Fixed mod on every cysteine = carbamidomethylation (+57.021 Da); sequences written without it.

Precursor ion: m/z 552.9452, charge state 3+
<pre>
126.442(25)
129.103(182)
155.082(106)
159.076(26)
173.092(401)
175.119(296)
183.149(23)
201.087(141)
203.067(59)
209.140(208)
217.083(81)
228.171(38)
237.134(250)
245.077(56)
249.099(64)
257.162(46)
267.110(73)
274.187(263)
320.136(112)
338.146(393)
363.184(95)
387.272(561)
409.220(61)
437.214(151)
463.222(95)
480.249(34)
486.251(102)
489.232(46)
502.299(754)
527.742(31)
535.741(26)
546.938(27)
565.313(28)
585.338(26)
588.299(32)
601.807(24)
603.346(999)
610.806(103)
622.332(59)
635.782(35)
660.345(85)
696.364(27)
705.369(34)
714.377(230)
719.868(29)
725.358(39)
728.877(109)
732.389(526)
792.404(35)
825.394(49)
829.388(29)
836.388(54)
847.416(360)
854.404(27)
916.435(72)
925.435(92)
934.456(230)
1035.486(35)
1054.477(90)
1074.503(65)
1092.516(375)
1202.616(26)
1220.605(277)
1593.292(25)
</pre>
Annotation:
m/z 175.119: y1 +R
m/z 274.187: y2 +V
m/z 387.272: y3 +I
m/z 502.299: y4 +D
m/z 603.346: y5 +T
m/z 732.389: y6 +E
m/z 847.416: y7 +D
m/z 934.456: y8 +S
m/z 1035.486: y9 +T
m/z 1092.516: y10 +G
m/z 1220.605: y11 +K
m/z 610.806: y11²⁺
m/z 660.345: y12²⁺ +V
m/z 728.877: y13²⁺ +H
m/z 486.251: y13³⁺
m/z 201.087: b2 +AE
m/z 338.146: b3 +H
m/z 437.214: b4 +V
m/z 565.313: b5 +K
m/z 622.332: b6 +G
m/z 925.435: b9 +TSD
m/z 463.222: b9²⁺
m/z 1054.477: b10 +E
m/z 527.742: b10²⁺
m/z 635.782: b12²⁺ +TD
m/z 257.162: y2-NH3
m/z 585.338: y5-H2O
m/z 714.377: y6-H2O
m/z 916.435: y8-H2O
m/z 1074.503: y10-H2O
m/z 601.807: y11-H2O²⁺
m/z 719.868: y13-H2O²⁺
m/z 320.136: b3-H2O
m/z 705.369: b7-H2O
m/z 792.404: b8-H2O
m/z 173.092: a2
m/z 409.220: a4
m/z 546.938: precursor-H2O³⁺
m/z 159.076: internal GT
m/z 203.067: internal SD
m/z 209.140: internal HV-CO
m/z 217.083: internal TD
m/z 228.171: internal VK
m/z 237.134: internal HV
m/z 245.077: internal DE
m/z 249.099: internal EH-H2O
m/z 267.110: internal EH
Top hit: AEHVKGTSDETDIVR
Assignment confidence: firm, 99%
Theoretical neutral mass: 1655.8115 Da; Share of listed intensity explained: 91%; Backbone bonds with an ion: 13 of 14; Protein: Bet v1-like protein (SMACR_00808, A0A8S8ZYQ9); Taxon: Sordaria macrospora; Neutral mass: 1655.814 Da

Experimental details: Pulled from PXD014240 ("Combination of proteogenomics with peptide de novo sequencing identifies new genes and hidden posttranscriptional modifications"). The sample was obtained from Sordaria macrospora. Conditions of this sample: strain: R19027 (wild type); genotype: wild type; genome: PRJNA391581; material: mycelium; time: 7 days; medium: BMM liquid medium; method: trypsin digestion, pH 8. The protease used was trypsin.